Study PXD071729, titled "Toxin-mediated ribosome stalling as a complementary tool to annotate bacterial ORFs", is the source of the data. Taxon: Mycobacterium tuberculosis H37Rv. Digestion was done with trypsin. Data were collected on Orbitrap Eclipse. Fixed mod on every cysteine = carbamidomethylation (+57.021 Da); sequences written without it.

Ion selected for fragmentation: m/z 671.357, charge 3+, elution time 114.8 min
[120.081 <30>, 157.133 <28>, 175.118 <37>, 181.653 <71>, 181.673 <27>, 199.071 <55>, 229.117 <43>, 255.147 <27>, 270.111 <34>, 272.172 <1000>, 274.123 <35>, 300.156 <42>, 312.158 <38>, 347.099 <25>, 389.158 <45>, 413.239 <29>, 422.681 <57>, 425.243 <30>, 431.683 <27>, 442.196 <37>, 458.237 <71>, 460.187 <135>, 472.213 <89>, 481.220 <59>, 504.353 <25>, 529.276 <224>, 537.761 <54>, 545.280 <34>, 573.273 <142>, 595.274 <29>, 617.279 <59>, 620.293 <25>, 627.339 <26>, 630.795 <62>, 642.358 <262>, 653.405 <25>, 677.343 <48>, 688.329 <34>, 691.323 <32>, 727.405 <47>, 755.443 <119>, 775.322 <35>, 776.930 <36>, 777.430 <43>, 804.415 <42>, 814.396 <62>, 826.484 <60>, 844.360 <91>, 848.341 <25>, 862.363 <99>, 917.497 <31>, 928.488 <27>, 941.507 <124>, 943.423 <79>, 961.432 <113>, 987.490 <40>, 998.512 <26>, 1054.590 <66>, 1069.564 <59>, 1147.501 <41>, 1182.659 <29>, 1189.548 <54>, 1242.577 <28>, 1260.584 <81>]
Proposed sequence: DTATAVISALAALHGAW(diox)GVR
Confidence in the match: 35%
Measured neutral mass: 2011.049 Da
Assignments: y1 = 175.118, b2-H2O = 199.071, b3-H2O = 270.111, b5-H2O = 442.196, y12++ = 627.339, y6 = 677.343, y14++ = 727.405, y15++ = 776.930, y15++ isotope = 777.430, y7 = 814.396, y9 = 998.512, y10 = 1069.564, y11 = 1182.659